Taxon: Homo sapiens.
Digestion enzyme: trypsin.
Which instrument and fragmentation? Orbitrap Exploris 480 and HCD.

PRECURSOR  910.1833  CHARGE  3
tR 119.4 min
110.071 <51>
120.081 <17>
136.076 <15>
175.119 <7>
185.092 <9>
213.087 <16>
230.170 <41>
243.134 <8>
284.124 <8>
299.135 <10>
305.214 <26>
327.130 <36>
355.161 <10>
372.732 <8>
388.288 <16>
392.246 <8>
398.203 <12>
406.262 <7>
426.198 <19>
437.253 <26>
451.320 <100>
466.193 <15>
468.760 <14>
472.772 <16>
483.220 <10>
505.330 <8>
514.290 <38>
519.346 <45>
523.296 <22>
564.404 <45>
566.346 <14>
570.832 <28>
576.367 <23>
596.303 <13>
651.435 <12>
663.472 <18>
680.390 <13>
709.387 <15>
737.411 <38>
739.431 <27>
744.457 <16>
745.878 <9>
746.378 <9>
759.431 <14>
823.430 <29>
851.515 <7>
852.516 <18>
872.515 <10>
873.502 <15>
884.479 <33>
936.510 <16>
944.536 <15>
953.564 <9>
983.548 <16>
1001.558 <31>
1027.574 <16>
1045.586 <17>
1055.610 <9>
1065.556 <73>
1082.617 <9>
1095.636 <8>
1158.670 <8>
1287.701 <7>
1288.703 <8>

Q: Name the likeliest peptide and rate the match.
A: [+304.2071]-TLPQEATIETTAISSSMVIK[+304.2071] [99%]

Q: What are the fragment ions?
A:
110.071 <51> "n/a"
120.081 <17> "n/a"
136.076 <15> "n/a"
175.119 <7> "n/a"
185.092 <9> "n/a"
213.087 <16> "n/a"
230.170 <41> "n/a"
243.134 <8> "n/a"
284.124 <8> "n/a"
299.135 <10> "n/a"
305.214 <26> "intact tag"
327.130 <36> "n/a"
355.161 <10> "int(PQE)"
372.732 <8> "n/a"
388.288 <16> "n/a"
392.246 <8> "n/a"
398.203 <12> "n/a"
406.262 <7> "b1"
426.198 <19> "int(PQEA)"
437.253 <26> "n/a"
451.320 <100> "y1"
466.193 <15> "n/a"
468.760 <14> "n/a"
472.772 <16> "n/a"
483.220 <10> "n/a"
505.330 <8> "n/a"
514.290 <38> "n/a"
519.346 <45> "b2"
523.296 <22> "n/a"
564.404 <45> "y2"
566.346 <14> "n/a"
570.832 <28> "n/a"
576.367 <23> "n/a"
596.303 <13> "n/a"
651.435 <12> "n/a"
663.472 <18> "y3"
680.390 <13> "n/a"
709.387 <15> "n/a"
737.411 <38> "n/a"
739.431 <27> "n/a"
744.457 <16> "b4"
745.878 <9> "n/a"
746.378 <9> "n/a"
759.431 <14> "n/a"
823.430 <29> "n/a"
851.515 <7> "n/a"
852.516 <18> "n/a"
872.515 <10> "n/a"
873.502 <15> "b5"
884.479 <33> "n/a"
936.510 <16> "n/a"
944.536 <15> "b6"
953.564 <9> "n/a"
983.548 <16> "n/a"
1001.558 <31> "n/a"
1027.574 <16> "b7-H2O"
1045.586 <17> "b7"
1055.610 <9> "y7"
1065.556 <73> "n/a"
1082.617 <9> "n/a"
1095.636 <8> "n/a"
1158.670 <8> "b8"
1287.701 <7> "b9"
1288.703 <8> "b9 iso1"
Likely interfering peptide: [+304.2071]-GM[+15.9949]SLNLEPDNVGVVVFGNDK[+304.2071]/3 at m/z 910.15, with 566.346 is y2, 596.303 is b3, 680.390 is y3, 709.387 is b4, 737.411 is y4, 823.430 is b5, 884.479 is y5, 936.510 is b6, 983.548 is y6, 1065.556 is b7, 1082.617 is y7